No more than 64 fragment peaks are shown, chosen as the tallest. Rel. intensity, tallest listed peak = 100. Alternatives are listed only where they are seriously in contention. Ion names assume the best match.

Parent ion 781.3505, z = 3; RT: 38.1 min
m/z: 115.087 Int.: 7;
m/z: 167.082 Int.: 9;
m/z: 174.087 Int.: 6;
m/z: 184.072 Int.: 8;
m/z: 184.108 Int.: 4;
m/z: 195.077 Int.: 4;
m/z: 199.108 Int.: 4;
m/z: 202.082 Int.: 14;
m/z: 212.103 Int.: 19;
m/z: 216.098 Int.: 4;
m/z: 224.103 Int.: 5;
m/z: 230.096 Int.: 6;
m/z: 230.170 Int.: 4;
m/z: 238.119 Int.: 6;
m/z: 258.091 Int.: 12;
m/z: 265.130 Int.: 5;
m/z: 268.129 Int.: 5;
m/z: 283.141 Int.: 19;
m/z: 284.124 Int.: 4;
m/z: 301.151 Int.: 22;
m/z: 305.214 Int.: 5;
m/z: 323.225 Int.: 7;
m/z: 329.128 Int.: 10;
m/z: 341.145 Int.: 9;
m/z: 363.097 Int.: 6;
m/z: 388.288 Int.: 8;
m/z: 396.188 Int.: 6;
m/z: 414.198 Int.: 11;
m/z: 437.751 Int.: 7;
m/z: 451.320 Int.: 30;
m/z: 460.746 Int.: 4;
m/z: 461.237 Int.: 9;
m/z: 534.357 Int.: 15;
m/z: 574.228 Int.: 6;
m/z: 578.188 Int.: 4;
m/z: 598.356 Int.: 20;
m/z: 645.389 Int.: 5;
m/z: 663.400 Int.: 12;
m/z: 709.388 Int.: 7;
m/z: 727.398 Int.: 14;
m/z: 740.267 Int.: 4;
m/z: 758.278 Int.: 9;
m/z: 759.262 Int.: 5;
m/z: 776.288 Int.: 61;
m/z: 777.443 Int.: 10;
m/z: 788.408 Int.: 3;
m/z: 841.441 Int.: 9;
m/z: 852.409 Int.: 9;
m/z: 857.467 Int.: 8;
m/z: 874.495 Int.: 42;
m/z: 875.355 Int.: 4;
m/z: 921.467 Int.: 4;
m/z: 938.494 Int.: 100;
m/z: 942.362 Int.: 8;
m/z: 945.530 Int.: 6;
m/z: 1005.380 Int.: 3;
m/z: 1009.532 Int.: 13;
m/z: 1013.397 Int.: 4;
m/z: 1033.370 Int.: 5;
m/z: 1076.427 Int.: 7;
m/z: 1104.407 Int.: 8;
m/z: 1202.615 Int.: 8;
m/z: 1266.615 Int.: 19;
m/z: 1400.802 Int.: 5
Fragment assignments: 451.320 y1 +K[TMTpro], 598.356 y2 +M[Oxidation], 727.398 y3 +E, 841.441 y4 +N, 938.494 y5 +P, 1009.532 y6 +A, 1266.615 y8 +PC[Carbamidomethyl], 202.082 b2 +NS, 301.151 b3 +V, 1076.427 b10, 534.357 y2-CH4SO, 663.400 y3-CH4SO, 709.388 y3-H2O, 777.443 y4-CH4SO, 874.495 y5-CH4SO, 921.467 y5-NH3, 460.746 y5-H2O++, 461.237 y5-NH3++, 945.530 y6-CH4SO, 1202.615 y8-CH4SO, 184.072 b2-H2O, 283.141 b3-H2O, 284.124 b3-NH3, 174.087 a2, 184.108 internal PN-CO, 199.108 internal PT, 212.103 internal PN, 216.098 internal SQ, 230.096 internal PC[Carbamidomethyl]-CO, 258.091 internal PC[Carbamidomethyl], 329.128 internal PC[Carbamidomethyl]A, 341.145 internal PNE, 363.097 internal C[Carbamidomethyl]SD, 414.198 internal PTSQ, 574.228 internal PTSQC[Carbamidomethyl], 305.214 whole tag
Best candidate: NSVPTSQC[Carbamidomethyl]SDPC[Carbamidomethyl]APNEM[Oxidation]K[TMTpro]
Certainty: 99%
Modifications: carbamidomethylation on C8, carbamidomethylation on C12, oxidation on M17 and a TMTpro tag on K18 | Theoretical neutral mass: 2341.0309 Da | Bond coverage: 9 of 17 | Protein match: Metabotropic glutamate receptor 3 (Grm3, P31422) | Precursor neutral mass: 2341.030 Da

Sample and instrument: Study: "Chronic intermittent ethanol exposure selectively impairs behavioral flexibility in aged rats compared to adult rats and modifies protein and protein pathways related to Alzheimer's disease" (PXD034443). The sample material stems from Rattus norvegicus. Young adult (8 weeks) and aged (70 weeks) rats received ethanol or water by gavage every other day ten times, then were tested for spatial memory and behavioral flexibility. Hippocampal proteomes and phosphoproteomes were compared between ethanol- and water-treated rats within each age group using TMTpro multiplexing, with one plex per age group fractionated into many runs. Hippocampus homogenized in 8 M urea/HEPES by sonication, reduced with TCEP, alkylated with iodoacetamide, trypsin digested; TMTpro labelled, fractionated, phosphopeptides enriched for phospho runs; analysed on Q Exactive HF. The sample: material: hippocampus; time: young adult (8 weeks old at start); tmt mix: ethanol gavage and water gavage rats; fraction: 5. Proteolysis was carried out with trypsin. Instrument for these spectra: Q Exactive HF.